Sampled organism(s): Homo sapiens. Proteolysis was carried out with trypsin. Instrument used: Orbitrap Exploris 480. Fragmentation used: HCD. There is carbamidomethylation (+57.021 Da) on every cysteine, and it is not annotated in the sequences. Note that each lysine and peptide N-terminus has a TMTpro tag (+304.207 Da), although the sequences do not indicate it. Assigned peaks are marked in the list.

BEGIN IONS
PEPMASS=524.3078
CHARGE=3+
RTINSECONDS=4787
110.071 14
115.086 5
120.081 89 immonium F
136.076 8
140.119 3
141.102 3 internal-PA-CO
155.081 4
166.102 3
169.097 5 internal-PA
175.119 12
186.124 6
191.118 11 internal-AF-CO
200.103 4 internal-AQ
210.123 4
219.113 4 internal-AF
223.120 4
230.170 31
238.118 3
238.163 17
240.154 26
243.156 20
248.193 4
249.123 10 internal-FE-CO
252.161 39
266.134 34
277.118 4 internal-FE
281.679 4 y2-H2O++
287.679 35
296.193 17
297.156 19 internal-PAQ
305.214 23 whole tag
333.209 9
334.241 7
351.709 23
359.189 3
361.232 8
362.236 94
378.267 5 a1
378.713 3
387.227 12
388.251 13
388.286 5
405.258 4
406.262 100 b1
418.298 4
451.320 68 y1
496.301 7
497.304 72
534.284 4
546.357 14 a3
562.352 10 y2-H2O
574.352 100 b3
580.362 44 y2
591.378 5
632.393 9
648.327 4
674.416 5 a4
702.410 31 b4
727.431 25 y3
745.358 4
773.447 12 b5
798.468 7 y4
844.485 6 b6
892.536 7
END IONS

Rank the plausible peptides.
TPAQAAFEK
Estimated confidence: confident, 99%

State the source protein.
Protein FAM32A (FAM32A, Q9Y421), residues 59 to 67.

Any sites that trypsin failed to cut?
There are none.

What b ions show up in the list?
b1, b3, b4, b5 and b6.

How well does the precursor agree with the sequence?
The calculated value is m/z 524.3077, and the resulting error is +0.2 ppm.